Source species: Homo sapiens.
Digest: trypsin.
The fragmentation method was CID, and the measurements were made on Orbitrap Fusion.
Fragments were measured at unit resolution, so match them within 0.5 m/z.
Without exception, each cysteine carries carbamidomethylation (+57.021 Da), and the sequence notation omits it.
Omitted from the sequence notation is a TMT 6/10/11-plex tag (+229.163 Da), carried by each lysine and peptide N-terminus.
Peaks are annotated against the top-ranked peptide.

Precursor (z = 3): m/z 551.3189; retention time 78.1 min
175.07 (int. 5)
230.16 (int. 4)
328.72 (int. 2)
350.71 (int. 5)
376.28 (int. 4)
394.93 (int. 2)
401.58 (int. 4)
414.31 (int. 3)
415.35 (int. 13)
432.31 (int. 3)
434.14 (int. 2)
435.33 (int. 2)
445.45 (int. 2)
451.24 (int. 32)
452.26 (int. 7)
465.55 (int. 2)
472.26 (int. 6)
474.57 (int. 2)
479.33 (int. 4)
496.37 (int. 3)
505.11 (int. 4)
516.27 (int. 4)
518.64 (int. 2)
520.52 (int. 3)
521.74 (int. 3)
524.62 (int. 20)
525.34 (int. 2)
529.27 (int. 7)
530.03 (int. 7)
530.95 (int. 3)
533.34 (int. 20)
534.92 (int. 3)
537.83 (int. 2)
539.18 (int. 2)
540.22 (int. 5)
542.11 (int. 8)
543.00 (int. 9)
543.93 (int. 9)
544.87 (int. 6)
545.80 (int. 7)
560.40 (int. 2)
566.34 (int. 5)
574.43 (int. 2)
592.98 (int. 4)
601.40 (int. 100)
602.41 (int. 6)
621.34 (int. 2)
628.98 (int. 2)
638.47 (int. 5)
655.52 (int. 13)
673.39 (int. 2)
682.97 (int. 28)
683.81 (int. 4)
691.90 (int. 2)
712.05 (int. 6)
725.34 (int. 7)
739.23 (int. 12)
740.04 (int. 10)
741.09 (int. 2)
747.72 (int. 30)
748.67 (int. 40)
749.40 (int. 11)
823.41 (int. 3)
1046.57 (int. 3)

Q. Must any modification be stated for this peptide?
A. Negative.

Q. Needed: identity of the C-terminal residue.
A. Arginine (R)

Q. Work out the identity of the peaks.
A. 175.07 y1+ +R; 451.24 y3+ +YI; 566.34 y4+ +D; 823.41 y6+ +QE; 655.52 y8++ +KE; 415.35 b3++ +IKE; 479.33 b4++ +Q; 543.93 b5++ +E; 601.40 b6++ +D; 682.97 b7++ +Y; 739.23 b8++ +I; 452.26 y3+ isotope

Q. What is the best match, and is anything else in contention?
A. IKEQEDYIR, secure

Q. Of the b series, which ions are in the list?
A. b3, b4, b5, b6, b7 and b8.